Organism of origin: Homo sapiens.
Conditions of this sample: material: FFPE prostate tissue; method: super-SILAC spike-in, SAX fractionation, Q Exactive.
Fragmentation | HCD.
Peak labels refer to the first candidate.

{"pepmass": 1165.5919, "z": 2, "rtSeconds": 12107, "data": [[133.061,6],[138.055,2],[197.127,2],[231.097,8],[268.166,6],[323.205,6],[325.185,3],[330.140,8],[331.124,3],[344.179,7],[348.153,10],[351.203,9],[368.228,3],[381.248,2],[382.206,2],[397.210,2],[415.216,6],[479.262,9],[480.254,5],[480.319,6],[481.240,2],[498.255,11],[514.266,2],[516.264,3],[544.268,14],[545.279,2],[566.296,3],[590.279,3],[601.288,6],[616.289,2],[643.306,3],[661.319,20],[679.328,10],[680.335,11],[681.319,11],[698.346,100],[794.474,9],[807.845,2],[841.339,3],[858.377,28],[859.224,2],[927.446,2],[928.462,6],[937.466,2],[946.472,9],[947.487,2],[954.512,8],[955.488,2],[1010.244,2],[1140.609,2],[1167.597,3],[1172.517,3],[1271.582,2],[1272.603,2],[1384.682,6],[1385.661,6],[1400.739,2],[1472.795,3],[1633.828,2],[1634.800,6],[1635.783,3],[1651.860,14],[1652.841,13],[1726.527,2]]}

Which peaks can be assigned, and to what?
y1 +N 133.061; y3 +QS 348.153; y5 +PV 544.268; y6 +G 601.288; y7 +P 698.346; y8 +C[+57.0215] 858.377; y11 +SNI 1172.517; y12 +V 1271.582; y13 +I 1384.682; y16 +PGI 1651.860; b2 +TE 231.097; b3 +L 344.179; b4 +A 415.216; b5 +T 516.264; b6 +Y 679.328; b9 +PGI 946.472; b14 1472.795; y3-H2O 330.140; y3-NH3 331.124; y7-H2O 680.335; y7-NH3 681.319; y8-NH3 841.339; y16-H2O 1633.828; y16-NH3 1634.800; b4-H2O 397.210; b5-H2O 498.255; b6-H2O 661.319; b9-H2O 928.462; b11-H2O 1140.609; int PV 197.127; int PGI 268.166; int PVQ 325.185; int PGPV 351.203; int PGII 381.248; int GPVQ 382.206; int PGPVQ 479.262; int PGIIV 480.319

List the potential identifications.
- TELATYPGIIVSNIC[+57.0215]PGPVQSN, high